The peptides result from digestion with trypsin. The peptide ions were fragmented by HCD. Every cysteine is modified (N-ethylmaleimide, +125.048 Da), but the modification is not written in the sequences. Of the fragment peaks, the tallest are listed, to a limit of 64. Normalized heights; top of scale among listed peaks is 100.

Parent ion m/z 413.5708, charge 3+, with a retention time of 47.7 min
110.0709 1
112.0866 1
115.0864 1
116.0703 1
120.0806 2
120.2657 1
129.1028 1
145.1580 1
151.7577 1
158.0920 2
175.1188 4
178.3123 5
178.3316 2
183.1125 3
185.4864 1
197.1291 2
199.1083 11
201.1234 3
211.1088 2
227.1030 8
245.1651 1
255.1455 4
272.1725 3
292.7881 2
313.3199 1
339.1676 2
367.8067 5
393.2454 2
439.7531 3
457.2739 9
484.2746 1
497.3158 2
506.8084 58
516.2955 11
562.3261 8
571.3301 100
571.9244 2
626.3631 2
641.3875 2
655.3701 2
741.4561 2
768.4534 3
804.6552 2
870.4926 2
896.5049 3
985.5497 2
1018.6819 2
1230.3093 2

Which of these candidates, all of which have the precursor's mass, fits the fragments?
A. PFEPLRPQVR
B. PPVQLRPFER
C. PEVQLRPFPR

C (PEVQLRPFPR).

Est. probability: 99%
Assigned peaks: y1+ +R (175.1188) | y2+ +P (272.1725) | y4+ +PF (516.2955) | y6++ +LR (393.2454) | y7++ +Q (457.2739) | y8++ +V (506.8084) | y9++ +E (571.3301) | b2+ +PE (227.1030) | b8++ (484.2746) | y1-NH3+ (158.0920) | y2-NH3+ (255.1455) | y5-NH3+ (655.3701) | y6-NH3+ (768.4534) | y9-H2O++ (562.3261) | a2+ (199.1083) | immonium R-NH3 (112.0866) | immonium F (120.0806)